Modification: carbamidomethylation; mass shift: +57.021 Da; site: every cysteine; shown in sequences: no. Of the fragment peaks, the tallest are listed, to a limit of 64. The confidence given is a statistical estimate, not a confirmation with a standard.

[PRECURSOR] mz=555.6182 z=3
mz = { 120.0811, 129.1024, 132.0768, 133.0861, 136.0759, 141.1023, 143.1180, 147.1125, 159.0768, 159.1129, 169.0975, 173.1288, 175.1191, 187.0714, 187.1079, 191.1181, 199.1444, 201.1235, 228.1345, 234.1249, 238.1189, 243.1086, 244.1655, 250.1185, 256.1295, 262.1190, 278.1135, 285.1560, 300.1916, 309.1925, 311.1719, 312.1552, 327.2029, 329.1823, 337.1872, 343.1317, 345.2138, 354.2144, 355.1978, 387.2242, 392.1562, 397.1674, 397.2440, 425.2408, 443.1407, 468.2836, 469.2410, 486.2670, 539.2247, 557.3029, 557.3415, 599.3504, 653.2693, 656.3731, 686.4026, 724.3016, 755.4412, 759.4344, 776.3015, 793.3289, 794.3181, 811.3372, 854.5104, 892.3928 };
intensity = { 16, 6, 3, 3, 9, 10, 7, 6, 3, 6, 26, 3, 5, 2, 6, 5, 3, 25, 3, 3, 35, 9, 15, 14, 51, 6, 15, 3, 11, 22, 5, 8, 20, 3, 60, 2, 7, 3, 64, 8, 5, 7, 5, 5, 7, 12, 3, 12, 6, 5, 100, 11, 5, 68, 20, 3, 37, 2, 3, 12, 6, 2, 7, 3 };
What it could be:
1) NYNFNASVVGINQPK, near certain
Mods: none | Calculated mass: 1663.8318 Da | Precursor error: +0.6 ppm | Matched intensity: 39% | Backbone bonds with an ion: 12 of 14 | From protein: Slr0013 protein (slr0013, Q55671) | Protein positions: 161-175 | Organism: Synechocystis sp. | Precursor neutral mass: 1663.833 Da
Peaks accounted for: 656.3731 y6, 355.1978 y3-NH3, 755.4412 y7, 120.0811 immonium F, 244.1655 y2, 278.1135 b2, 250.1185 a2, 486.2670 y4, 793.3289 b7-H2O, 599.3504 y5, 136.0759 immonium Y, 854.5104 y8, 539.2247 b4, 147.1125 y1, 129.1024 y1-H2O, 794.3181 b7-NH3, 392.1562 b3, 653.2693 b5, 469.2410 y4-NH3, 892.3928 b8-H2O, 354.2144 y3-H2O, 724.3016 b6, 285.1560 int GIN, 811.3372 b7

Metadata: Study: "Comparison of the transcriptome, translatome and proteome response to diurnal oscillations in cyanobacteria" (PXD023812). The sample material stems from Synechocystis sp. PCC 6803 substr. GT-I. The sample: strain: PCC 6803 substrain GT-I; material: cells; medium: BG-11; setting: turbidostat photobioreactor, artificial day-night light regime, 7% CO2. The proteins underwent trypsin digestion. Which instrument and fragmentation? Q Exactive HF and HCD.